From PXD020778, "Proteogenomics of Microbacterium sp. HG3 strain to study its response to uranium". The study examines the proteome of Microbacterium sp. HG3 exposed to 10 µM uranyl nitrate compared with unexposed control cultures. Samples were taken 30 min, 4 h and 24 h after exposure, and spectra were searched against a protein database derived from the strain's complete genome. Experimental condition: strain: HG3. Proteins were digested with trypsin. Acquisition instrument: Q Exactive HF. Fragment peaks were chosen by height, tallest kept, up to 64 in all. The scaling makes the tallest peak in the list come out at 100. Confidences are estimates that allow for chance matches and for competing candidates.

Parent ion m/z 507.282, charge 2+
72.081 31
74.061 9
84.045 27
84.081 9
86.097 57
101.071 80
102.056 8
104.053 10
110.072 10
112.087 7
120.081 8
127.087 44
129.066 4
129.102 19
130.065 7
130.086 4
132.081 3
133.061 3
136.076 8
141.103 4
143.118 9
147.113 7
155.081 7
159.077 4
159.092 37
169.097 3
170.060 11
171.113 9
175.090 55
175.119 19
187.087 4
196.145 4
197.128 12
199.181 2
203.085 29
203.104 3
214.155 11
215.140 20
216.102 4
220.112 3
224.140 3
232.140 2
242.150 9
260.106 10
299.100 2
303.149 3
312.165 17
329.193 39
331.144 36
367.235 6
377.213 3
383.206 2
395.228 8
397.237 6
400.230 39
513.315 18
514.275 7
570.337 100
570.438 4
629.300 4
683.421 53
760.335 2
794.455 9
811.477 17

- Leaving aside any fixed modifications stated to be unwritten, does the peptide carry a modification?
  The answer is no.

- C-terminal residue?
  Arginine (R)

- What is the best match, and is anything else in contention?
  AMQLGLAPGR
How sure: 0.99

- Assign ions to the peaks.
    570.337 y6
  101.071 Q immonium
  86.097 L/I immonium
  175.090 a2
  683.421 y7
  127.087 internal PG-CO
  329.193 y3
  400.230 y4
  331.144 b3
  203.085 b2
  84.045 Q-NH3 immonium
  175.119 y1
  513.315 y5
  312.165 y3-NH3
  811.477 y8
  214.155 internal QL-CO
  104.053 M immonium
  260.106 internal MQ
  143.118 internal LG-CO
  242.150 internal QL
  794.455 y8-NH3
  171.113 internal LG
  112.087 R-NH3 immonium
  155.081 internal PG
  141.103 internal AP-CO
  169.097 internal AP
  303.149 a3
  383.206 y4-NH3
  232.140 y2
Likely interfering peptide: ELWETTMDHTTR, charge 3, m/z 507.23; its peaks: y3 377.213, y4 514.275, y5 629.300, y6 760.335